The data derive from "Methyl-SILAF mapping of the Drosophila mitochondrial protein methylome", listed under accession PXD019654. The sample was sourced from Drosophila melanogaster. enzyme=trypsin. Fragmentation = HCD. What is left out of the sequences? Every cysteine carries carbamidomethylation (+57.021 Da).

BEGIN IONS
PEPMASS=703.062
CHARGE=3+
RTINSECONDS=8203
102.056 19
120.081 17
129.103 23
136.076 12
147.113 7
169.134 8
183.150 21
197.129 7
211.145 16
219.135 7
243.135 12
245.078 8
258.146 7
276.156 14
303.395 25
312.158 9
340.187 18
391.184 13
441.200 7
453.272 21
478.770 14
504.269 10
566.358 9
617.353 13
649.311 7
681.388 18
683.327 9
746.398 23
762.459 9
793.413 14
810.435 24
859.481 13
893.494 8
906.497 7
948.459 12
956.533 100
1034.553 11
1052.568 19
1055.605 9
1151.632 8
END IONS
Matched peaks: y1 at 147.113, y2 at 276.156, y3 at 391.184, y4 at 504.269, y5 at 617.353, y6 at 746.398, y7 at 859.481, y8 at 956.533, y8^2+ at 478.770, y9 at 1055.605, b6 at 681.388, b7 at 810.435, b9 at 1052.568, b10 at 1151.632, y1-18 at 129.103, y2-18 at 258.146, b7-17 at 793.413, b8-17 at 906.497, b9-18 at 1034.553, int. PV-28 at 169.134, int. PL-28 at 183.150, int. PV at 197.129, int. PL at 211.145, int. EL at 243.135, int. DE at 245.078, int. PVD at 312.158, int. PLE at 340.187, int. PVDE at 441.200, int. PLEL at 453.272, int. PLELI at 566.358, int. PVDELE at 683.327, immonium E at 102.056
Candidate: QLKPVDELEVPLELIDEK
Probability correct: 99%
Modified residues: none
Calculated monoisotopic mass: 2106.1460 Da
Explained intensity: 84%
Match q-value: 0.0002
Protein's organism: Drosophila melanogaster
Residues the ladder does not order: Q1-D6, L8-E9